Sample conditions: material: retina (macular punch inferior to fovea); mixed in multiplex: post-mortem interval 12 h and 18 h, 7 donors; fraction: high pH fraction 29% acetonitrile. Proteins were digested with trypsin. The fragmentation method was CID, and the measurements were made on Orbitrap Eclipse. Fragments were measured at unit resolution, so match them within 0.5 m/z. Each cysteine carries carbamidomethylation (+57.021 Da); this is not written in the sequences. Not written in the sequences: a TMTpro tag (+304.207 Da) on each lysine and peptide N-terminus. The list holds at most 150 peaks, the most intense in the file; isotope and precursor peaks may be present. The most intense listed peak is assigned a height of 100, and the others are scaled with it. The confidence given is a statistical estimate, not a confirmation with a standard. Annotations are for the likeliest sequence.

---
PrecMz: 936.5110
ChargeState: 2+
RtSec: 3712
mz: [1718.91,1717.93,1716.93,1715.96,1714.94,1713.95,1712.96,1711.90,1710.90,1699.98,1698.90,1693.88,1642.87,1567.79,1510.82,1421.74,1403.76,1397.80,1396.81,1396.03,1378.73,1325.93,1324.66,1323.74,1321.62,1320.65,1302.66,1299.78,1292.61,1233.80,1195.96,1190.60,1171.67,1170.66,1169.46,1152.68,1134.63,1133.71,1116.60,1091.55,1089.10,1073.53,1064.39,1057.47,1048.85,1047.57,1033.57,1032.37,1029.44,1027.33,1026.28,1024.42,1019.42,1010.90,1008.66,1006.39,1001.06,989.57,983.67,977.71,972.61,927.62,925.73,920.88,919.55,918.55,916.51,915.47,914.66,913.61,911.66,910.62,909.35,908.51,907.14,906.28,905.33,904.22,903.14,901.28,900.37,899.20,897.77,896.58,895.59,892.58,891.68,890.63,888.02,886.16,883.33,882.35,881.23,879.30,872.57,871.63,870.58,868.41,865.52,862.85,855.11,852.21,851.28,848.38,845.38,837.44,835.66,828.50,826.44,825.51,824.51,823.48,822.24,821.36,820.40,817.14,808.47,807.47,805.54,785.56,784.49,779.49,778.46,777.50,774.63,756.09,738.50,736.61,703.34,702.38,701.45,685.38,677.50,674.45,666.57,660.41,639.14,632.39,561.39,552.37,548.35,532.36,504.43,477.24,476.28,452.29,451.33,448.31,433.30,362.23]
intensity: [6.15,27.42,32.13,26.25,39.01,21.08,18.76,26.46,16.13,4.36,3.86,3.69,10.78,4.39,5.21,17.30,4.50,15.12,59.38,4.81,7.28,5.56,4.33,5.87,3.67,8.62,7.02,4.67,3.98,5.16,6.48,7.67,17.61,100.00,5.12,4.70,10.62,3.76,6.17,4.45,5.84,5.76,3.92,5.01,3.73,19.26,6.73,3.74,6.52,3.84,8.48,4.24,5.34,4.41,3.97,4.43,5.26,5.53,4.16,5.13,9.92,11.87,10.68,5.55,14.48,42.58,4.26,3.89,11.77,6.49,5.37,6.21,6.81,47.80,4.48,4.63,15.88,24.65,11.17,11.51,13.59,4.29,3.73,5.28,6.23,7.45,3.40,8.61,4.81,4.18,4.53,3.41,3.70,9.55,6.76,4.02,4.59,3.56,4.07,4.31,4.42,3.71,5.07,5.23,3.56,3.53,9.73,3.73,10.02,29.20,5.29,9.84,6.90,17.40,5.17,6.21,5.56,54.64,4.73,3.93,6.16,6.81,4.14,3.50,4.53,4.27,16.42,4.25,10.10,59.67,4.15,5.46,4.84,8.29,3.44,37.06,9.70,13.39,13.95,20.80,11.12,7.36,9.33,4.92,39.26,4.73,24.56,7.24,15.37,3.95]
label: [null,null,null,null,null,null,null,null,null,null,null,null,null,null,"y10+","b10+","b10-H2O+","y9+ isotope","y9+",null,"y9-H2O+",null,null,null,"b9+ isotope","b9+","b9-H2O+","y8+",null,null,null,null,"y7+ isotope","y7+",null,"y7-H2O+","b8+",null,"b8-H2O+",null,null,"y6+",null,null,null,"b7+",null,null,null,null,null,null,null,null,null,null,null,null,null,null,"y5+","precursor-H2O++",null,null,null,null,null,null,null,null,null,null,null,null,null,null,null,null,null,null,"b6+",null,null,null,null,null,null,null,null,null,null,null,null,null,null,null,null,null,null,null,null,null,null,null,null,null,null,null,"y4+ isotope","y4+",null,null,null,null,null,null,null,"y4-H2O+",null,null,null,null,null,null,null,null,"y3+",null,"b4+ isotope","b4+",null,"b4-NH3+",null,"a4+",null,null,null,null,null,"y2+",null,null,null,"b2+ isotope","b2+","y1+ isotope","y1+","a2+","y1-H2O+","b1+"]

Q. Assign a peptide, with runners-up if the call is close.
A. GNPEPTFSWTK, very high

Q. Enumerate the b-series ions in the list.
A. b1, b2, b4, b6, b7, b8, b9 and b10.

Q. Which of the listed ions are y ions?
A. y1, y2, y3, y4, y5, y6, y7, y8, y9 and y10.

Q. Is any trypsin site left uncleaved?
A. Missed sites: 0.

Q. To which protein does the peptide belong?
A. Neural cell adhesion molecule L1-like protein (CHL1, O00533), residues 61 to 71.